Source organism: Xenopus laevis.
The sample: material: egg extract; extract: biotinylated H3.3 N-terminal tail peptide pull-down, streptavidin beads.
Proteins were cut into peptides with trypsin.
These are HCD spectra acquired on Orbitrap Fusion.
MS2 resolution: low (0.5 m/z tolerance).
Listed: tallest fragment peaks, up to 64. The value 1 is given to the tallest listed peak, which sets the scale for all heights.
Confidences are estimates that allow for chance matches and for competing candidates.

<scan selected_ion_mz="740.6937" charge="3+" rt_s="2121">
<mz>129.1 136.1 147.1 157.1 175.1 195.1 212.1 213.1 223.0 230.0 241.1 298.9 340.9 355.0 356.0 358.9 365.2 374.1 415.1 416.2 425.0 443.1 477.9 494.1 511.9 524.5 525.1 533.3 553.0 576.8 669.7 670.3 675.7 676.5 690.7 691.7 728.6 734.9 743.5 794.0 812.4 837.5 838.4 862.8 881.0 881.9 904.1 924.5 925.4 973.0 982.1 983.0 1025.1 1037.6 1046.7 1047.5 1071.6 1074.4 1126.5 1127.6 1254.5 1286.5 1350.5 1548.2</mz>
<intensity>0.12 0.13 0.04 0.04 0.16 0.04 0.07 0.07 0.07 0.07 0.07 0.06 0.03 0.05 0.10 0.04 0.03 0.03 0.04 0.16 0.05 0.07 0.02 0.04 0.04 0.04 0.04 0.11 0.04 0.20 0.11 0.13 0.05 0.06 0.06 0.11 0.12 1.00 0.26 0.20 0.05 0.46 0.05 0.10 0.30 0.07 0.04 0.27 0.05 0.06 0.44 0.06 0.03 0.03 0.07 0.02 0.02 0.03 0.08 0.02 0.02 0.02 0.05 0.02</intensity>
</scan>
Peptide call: QEDSSSTFWSPRPSPDKLR
How sure: 99%
PTMs: none
Molecular formula: C96H146N28O33
Share of listed intensity explained: 46%
Backbone bonds with an ion: 12 of 18
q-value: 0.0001
Protein's organism: Xenopus laevis
Stretches of unproven order: Q1-E2, P11-R12, P13-D16, K17-L18
Fragment annotation:
mz,ion
175.1,y1 +R
416.2,y3 +KL
812.4,y7
533.3,y9 2+ +PR
576.8,y10 2+ +S
670.3,y11 2+ +W
743.5,y12 2+ +F
794.0,y13 2+ +T
837.5,y14 2+ +S
881.0,y15 2+ +S
924.5,y16 2+ +S
982.1,y17 2+ +D
1047.5,y9-H2O
355.0,b3-H2O
230.0,a2
356.0,b3-NH3 or y9 3+